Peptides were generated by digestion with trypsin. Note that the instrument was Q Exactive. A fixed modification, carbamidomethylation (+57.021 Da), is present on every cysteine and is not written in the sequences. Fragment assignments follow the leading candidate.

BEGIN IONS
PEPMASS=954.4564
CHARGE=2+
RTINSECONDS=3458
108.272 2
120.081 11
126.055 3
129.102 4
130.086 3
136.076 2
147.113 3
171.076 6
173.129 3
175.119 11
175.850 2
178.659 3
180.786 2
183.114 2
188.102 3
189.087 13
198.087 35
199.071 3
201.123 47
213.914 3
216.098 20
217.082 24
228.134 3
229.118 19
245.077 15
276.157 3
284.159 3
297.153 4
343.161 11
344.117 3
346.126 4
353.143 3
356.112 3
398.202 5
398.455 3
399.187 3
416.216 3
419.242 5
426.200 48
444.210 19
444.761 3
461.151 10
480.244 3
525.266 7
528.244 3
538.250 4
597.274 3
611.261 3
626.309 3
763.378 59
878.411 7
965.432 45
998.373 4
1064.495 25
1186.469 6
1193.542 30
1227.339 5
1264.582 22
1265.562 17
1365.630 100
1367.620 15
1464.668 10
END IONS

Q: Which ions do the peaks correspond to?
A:
| m/z | ion |
|---|---|
| 175.119 | y1 +R |
| 419.242 | y3 +ML |
| 763.378 | y7 |
| 878.411 | y8 +D |
| 965.432 | y9 +S |
| 1064.495 | y10 +V |
| 1193.542 | y11 +E |
| 597.274 | y11(2+) |
| 1264.582 | y12 +A |
| 1365.630 | y13 +T |
| 229.118 | b2 +DI |
| 343.161 | b3 +N |
| 444.210 | b4 +T |
| 426.200 | b4-H2O |
| 525.266 | b5-H2O |
| 626.309 | b6-H2O |
| 201.123 | a2 |
| 416.216 | a4 |
| 188.102 | int NT-CO |
| 198.087 | int NT-H2O |
| 216.098 | int NT |
| 228.134 | int IN |

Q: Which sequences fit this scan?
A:
1. DINTVTAEVSDGSAEMLR (prob. 99%)

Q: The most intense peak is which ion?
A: Peak at m/z 1365.630, assigned y13: the last 13 residues (TAEVSDGSAEMLR), charge 1+.

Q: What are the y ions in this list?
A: y1, y3, y7, y8, y9, y10, y11, y12 and y13.